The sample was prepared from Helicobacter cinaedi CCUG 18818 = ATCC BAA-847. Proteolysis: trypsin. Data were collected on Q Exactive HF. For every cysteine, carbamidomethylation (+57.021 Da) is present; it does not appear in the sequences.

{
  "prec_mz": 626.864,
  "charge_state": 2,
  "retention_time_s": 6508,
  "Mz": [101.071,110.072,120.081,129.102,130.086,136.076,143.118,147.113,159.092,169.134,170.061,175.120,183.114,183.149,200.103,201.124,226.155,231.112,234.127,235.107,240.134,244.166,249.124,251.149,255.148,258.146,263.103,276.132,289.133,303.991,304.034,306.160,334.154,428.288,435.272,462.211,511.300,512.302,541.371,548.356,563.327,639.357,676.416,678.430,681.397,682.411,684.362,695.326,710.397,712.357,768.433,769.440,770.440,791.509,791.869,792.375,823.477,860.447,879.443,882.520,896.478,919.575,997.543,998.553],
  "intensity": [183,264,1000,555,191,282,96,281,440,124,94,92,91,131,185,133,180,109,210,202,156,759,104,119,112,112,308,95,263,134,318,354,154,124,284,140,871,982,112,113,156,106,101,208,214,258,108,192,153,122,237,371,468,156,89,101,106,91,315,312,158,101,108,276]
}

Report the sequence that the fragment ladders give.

The neutral mass is 1251.713 Da for the 2+ precursor at m/z 626.864.

The y ladder begins at 19.018 (water plus a proton) and is read from the C-terminus:
y1 147.113: +128.095 = K
y2 244.166: +97.053 = P
y4 428.288: +184.122 = maybe A + L/I; order not shown
y5 541.371: +113.083 = L/I
y6 678.430: +137.059 = H
y7 791.509: +113.079 = L/I
y8 919.575: +128.066 = Q
MH+ - last y ion: 333.15 = maybe F + W; order not shown

b ladder (N-terminus first), start = proton (1.007):
b2 334.154: +333.147 = maybe F + W; order not shown
b3 462.211: +128.057 = Q
b5 712.357: +250.146 = maybe H + L/I; order not shown
b7 896.478: +184.121 = maybe A + L/I; order not shown
Taking water and the last b ion from MH+ leaves 338.23 = a gap, left open

The complement of y 428.288 lies 71.04 from b 896.478: A
The complement of y 244.166 lies 113.08 from b 896.478: L/I

Putting the steps together: <333.147>QLHLALPK. This is not a full sequence. L = Leu or Ile.

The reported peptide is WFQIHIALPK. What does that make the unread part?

WF weighs 333.148, for the gap of 333.147.
Whole peptide: calculated 1251.713 Da, measured 1251.713.

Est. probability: 99%
Ions assigned: 101.071 [imm(Q)], 110.072 [imm(H)], 120.081 [imm(F)], 129.102 [y1-H2O], 130.086 [y1-NH3], 147.113 [y1], 159.092 [imm(W)], 226.155 [y2-H2O], 244.166 [y2], 306.160 [a2], 334.154 [b2], 428.288 [y4], 435.272 [int IHIA], 462.211 [b3], 541.371 [y5], 678.430 [y6], 684.362 [a5], 695.326 [b5-NH3], 712.357 [b5], 791.509 [y7], 879.443 [b7-NH3], 896.478 [b7], 919.575 [y8]